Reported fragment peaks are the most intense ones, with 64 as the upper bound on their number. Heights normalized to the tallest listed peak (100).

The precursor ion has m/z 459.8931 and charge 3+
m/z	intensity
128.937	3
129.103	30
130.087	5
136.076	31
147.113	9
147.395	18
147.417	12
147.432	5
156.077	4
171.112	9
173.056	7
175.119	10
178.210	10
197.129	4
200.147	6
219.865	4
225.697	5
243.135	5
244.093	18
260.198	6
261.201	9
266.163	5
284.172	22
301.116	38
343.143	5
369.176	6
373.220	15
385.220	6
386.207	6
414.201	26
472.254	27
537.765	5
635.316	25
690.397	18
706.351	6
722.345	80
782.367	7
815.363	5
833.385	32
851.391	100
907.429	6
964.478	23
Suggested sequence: IGDQIESYSTHK (prob. 0.75) / LGDQIESYSTHK (prob. 0.25)
Leucine and isoleucine cannot be told apart here.
Explained peaks (best match): 147.113: y1 +K | 284.172: y2 +H | 385.220: y3 +T | 472.254: y4 +S | 635.316: y5 +Y | 722.345: y6 +S | 851.391: y7 +E | 964.478: y8 +I | 171.112: b2 +IG | 414.201: b4 +DQ | 129.103: y1-H2O | 130.087: y1-NH3 | 266.163: y2-H2O | 833.385: y7-H2O | 537.765: y9-H2O²⁺ | 386.207: a4 | 173.056: int. GD | 243.135: int. IE | 244.093: int. DQ | 301.116: int. GDQ | 136.076: Y immonium

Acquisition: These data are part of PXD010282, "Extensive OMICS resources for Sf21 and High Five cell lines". The study covers Spodoptera frugiperda and Trichoplusia ni. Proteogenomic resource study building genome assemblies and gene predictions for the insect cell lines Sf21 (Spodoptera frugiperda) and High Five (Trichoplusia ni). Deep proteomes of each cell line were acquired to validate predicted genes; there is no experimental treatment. Experimental condition: strain: High Five; material: cells; extract: tryptic peptides, high pH reversed-phase prefractionated; method: MaxQuant Andromeda peak list, HCD FTMS. The proteins were cleaved with trypsin. The peak lists were processed by MaxQuant, which moves fragments of known charge to their 1+ m/z.